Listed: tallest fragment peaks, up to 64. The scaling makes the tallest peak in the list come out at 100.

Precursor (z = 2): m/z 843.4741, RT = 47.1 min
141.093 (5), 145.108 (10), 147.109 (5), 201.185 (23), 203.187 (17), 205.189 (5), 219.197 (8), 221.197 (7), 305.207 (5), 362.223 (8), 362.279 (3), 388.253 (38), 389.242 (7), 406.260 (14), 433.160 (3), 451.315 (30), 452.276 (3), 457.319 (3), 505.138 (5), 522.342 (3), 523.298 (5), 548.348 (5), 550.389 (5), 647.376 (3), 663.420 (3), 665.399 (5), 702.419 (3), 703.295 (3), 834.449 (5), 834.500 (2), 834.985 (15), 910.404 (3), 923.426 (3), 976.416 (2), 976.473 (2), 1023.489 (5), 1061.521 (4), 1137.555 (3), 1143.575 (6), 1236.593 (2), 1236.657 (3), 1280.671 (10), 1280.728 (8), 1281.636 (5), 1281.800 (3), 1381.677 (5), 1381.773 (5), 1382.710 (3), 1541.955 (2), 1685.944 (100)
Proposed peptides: {"[+304.2054]-TPC[+45.9877]EEILVK[+304.2054]": 0.98}
Modifications: an iTRAQ 8-plex tag on the N-terminus, methylthio (MMTS) blocking on C3 and an iTRAQ 8-plex tag on K9
Matched intensity: 39%
Source protein: Filamin-A (FLNA, P21333)
Residues: 2599-2607
Protein's organism: Homo sapiens
Peak labels:
precursor 1685.944
y1 451.315
b1 406.260
y8 1280.671
y2 550.389
b6 1023.489
b5 910.404

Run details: Sampled organism(s): Homo sapiens. Recorded for this sample: strain: Calu-3; material: cells. Proteolytic enzyme: trypsin. Tandem mass spectra were obtained on TripleTOF 5600.